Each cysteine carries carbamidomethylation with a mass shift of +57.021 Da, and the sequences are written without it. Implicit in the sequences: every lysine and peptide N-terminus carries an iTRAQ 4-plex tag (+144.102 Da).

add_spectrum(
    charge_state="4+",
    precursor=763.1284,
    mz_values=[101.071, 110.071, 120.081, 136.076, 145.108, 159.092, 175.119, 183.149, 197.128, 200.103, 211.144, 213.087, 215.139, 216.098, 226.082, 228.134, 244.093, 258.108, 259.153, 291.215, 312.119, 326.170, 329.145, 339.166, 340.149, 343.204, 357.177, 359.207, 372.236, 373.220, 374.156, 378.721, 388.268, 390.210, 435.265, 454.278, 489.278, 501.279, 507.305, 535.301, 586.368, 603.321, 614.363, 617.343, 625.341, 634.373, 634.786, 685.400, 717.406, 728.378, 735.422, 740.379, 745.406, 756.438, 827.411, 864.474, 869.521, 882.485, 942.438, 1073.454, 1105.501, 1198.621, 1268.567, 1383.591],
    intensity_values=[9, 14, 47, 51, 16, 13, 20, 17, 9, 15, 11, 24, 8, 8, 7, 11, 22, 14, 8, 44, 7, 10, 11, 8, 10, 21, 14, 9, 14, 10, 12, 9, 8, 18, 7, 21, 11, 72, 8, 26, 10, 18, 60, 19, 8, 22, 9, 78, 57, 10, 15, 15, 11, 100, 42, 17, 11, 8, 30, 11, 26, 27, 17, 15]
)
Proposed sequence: VEQIAAIAQELNELDYYDSHNVNTR, 99%
Modifications: only the fixed ones
Chemical formula: C129[13C]3H205N36[15N]O46
Calculated monoisotopic mass: 3048.4910 Da
Error: -2.1 ppm
Matched intensity: 58%
Bonds covered: 16 of 24
Protein match: Alpha-actinin-4 (Actn4, P57780)
Precursor neutral mass: 3048.484 Da
Fragment ions:
ion	m/z
imm(Q)	101.071
imm(H)	110.071
imm(Y)	136.076
intact tag	145.108
y1	175.119
internal AQ	200.103
internal NT	216.098
internal NE-H2O	226.082
internal LN	228.134
internal NE	244.093
internal EQ	258.108
internal AQE	329.145
internal ELN-H2O	339.166
internal ELN	357.177
b2	373.220
y3	390.210
y4	489.278
b3	501.279
a4	586.368
y5	603.321
b4	614.363
y10^2	634.786
b5	685.400
y6	740.379
b6	756.438
y7	827.411
b7	869.521
y8	942.438
y9	1105.501
y10	1268.567
y11	1383.591

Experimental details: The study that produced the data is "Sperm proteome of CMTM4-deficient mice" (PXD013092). The analysed material came from Mus musculus. Sample details: material: sperm; itraq mix: Cmtm4 knockout and wild type. Digest: trypsin. The instrument in this experiment was Q Exactive.